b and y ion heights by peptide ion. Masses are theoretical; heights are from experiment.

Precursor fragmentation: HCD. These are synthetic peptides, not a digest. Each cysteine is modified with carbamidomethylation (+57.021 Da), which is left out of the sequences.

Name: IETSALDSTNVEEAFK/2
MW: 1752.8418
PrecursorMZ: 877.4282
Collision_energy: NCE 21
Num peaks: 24
147.113 27 y1
243.134 54 b2
294.181 14 y2
344.182 24 b3
365.218 11 y3
431.214 11 b4
469.235 64 y8++
494.261 19 y4
502.251 55 b5
615.335 35 b6
623.304 21 y5
730.362 33 b7
756.365 43 y14++
817.394 10 b8
836.415 25 y7
937.463 22 y8
1024.495 44 y9
1131.553 13 b11
1139.521 100 y10
1252.606 75 y11
1323.643 23 y12
1410.675 25 y13
1511.722 22 y14
1607.744 12 b15

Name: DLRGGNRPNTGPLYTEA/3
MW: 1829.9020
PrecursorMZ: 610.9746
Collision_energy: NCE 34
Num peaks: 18
219.098 7 y2
229.118 3 b2
320.145 9 y3
385.219 4 b3
442.241 1 b4
483.209 1 y4
490.755 2 b9++
541.279 3 b10++
569.789 38 b11++
609.809 2 y11++
613.305 1 b6
618.316 6 b12++
674.858 100 b13++
756.389 46 b14++
769.406 1 b7
806.913 16 b15++
858.445 1 y16++
871.434 5 b16++

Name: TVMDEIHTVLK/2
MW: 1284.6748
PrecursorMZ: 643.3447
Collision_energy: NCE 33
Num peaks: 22
147.113 26 y1
201.123 93 b2
260.197 19 y2
332.164 2 b3
359.265 7 y3
420.253 2 y7++
447.191 4 b4
460.313 23 y4
477.766 6 y8++
543.287 39 y9++
576.233 5 b5
592.821 6 y10++
597.372 43 y5
689.317 2 b6
710.456 19 y6
826.376 27 b7
839.499 22 y7
927.424 4 b8
954.525 53 y8
1026.492 3 b9
1085.566 100 y9
1184.634 2 y10

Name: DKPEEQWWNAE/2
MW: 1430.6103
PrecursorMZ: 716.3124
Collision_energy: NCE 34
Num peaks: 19
148.060 95 y1
219.098 100 y2
244.129 39 b2
333.140 24 y3
341.182 1 b3
364.167 1 b6++
457.206 3 b7++
519.220 7 y4
550.246 3 b8++
599.267 10 b5
607.267 3 b9++
642.786 4 b10++
705.299 2 y5
727.326 23 b6
913.405 33 b7
1099.484 10 b8
1188.496 2 y9
1213.527 5 b9
1284.564 1 b10

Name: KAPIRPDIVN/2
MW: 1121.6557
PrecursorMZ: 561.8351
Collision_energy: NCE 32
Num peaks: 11
133.061 25 y1
200.139 16 b2
232.129 5 y2
389.732 7 b7++
462.269 7 y8++
495.808 9 b9++
778.457 7 b7
891.541 10 b8
923.531 100 y8
990.609 7 b9
994.568 30 y9

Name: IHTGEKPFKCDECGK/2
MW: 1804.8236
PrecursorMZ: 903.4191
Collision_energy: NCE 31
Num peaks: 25
204.134 10 y2
251.150 100 b2
352.198 33 b3
364.165 35 y3
409.219 4 b4
493.208 24 y4
538.262 26 b5
608.234 11 y5
634.792 8 y10++
666.357 29 b6
727.824 5 y12++
768.265 21 y6
778.348 45 y13++
801.856 9 b13++
830.366 8 b14++
846.877 40 y14++
896.360 14 y7
910.478 7 b8
1038.573 8 b9
1140.481 79 y9
1268.576 17 y10
1313.631 9 b11
1442.673 8 b12
1454.640 23 y12
1555.688 42 y13

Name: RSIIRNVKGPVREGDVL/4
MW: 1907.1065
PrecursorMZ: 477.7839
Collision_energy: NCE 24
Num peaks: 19
132.102 22 y1
231.170 1 y2
313.708 1 b5++
323.210 1 b8+++
342.217 1 b9+++
370.730 1 b6++
374.568 1 b10+++
407.591 1 b11+++
442.745 1 y8++
459.625 1 b12+++
471.256 1 y9++
484.312 3 b8++
512.822 1 b9++
521.646 1 b14+++
559.988 74 b15+++
584.676 1 y16+++
593.011 100 b16+++
688.362 1 y6
941.505 1 y9

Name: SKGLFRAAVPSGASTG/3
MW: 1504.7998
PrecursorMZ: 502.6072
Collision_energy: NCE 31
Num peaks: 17
177.087 83 y2
216.134 31 b2
264.119 12 y3
273.156 2 b3
416.245 10 b8++
465.780 52 b9++
514.306 20 b10++
557.822 31 b11++
576.262 3 y7
586.333 100 b12++
621.851 99 b13++
665.367 33 b14++
760.446 2 b7
831.484 10 b8
930.552 72 b9
1171.658 6 b12
1242.695 2 b13

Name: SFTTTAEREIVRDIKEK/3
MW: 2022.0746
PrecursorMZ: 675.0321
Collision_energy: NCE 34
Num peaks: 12
147.113 90 y1
235.108 28 b2
276.155 20 y2
517.334 7 y4
632.361 9 y5
743.423 14 y12++
753.881 23 b13++
793.947 25 y13++
844.471 34 y14++
874.471 32 b15++
894.994 100 y15++
938.992 20 b16++